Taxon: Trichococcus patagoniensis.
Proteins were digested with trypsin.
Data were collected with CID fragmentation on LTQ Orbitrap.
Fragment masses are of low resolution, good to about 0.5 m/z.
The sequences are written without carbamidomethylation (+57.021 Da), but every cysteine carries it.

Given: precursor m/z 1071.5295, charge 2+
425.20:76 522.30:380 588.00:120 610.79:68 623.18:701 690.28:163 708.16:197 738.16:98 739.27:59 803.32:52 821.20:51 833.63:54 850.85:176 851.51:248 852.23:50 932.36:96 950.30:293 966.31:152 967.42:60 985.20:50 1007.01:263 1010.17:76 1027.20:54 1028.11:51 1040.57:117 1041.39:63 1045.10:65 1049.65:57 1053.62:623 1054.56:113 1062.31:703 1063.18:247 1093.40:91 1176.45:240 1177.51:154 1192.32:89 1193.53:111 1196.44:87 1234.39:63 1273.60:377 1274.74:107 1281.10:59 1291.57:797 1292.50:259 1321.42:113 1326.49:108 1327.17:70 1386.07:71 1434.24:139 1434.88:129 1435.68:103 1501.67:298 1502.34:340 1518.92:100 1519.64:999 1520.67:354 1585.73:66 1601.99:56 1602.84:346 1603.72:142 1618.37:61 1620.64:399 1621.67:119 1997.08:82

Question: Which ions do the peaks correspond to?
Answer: y3 +MFK = 425.20, y4 +P = 522.30, y5 +T = 623.18, y6 +D = 738.16, y7 +L = 851.51, y8 +D = 966.31, y11 +EIL = 1321.42, y17^2+ = 1007.01, b6 = 708.16, b7 +I = 821.20, b8 +E = 950.30, b10 +IL = 1176.45, b11 +D = 1291.57, b13 +LD = 1519.64, b14 +T = 1620.64, b6-18 = 690.28, b7-18 = 803.32, b8-18 = 932.36, b13-18 = 1501.67, precursor-18^2+ = 1062.31, y6 M+1 = 739.27, y8 M+1 = 967.42, b10 M+1 = 1177.51, b11 M+1 = 1292.50, b13 M+1 = 1520.67, b14 M+1 = 1621.67

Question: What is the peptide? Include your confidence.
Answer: EYGRSDIEILDLDTPMFK - 99%

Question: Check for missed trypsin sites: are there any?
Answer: Yes; the enzyme missed 1, after R4.

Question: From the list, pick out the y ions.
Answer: y3, y4, y5, y6, y7, y8, y11 and y17.

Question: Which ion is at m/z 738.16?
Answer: You are looking at y6 at m/z 738.16, which corresponds to the last 6 residues (DTPMFK), charge 1+.